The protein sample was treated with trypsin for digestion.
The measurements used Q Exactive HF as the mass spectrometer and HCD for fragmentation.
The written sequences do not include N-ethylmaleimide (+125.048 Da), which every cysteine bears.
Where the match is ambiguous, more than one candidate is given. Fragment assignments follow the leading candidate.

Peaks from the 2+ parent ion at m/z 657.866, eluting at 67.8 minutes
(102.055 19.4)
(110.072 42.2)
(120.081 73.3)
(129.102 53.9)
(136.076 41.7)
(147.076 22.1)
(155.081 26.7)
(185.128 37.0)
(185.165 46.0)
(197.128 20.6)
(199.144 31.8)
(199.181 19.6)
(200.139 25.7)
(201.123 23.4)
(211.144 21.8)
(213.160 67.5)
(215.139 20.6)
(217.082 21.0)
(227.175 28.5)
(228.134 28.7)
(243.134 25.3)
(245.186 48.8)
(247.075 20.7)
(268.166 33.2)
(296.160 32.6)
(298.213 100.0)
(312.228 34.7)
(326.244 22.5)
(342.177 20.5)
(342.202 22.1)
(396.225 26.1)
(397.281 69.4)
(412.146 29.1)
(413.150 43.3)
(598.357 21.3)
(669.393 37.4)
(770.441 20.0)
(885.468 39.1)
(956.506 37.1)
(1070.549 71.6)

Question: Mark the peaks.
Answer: y2 +LL 245.186; b4 598.357; b5 +A 669.393; b6 +T 770.441; b7 +D 885.468; b8 +A 956.506; b9 +N 1070.549; y2-18 227.175; y3-17 342.202; imm(E) 102.055

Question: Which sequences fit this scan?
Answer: {"K(gg)IELATDANLL": 0.99}

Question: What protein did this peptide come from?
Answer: TOM1-like protein 2 (tmyb-1, Q95QX5), residues 42 to 52.